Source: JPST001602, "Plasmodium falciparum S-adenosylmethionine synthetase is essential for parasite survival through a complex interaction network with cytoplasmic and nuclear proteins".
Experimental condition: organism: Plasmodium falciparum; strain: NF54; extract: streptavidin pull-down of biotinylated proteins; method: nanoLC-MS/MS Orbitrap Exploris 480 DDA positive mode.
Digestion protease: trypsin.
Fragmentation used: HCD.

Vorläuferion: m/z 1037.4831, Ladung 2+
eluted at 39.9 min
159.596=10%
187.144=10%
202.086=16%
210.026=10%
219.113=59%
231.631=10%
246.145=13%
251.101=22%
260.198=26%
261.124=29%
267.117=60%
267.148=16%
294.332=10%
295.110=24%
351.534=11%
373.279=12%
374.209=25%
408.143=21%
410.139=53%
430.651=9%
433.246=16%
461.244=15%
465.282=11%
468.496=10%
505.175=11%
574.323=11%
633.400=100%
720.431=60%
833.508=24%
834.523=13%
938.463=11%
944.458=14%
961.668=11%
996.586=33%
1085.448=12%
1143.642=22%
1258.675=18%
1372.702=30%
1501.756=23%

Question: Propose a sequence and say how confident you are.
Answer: YMDYEDNFYLSPYIIK 99%

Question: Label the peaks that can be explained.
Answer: y2 (260.198); internal PY (261.124); a2 (267.117); b2 (295.110); y3 (373.279); internal PYI (374.209); internal DYE (408.143); b3 (410.139); y5 (633.400); y6 (720.431); y7 (833.508); y8 (996.586); y9 (1143.642); y11 (1372.702); y12 (1501.756)

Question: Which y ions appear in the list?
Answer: y2, y3, y5, y6, y7, y8, y9, y11 and y12.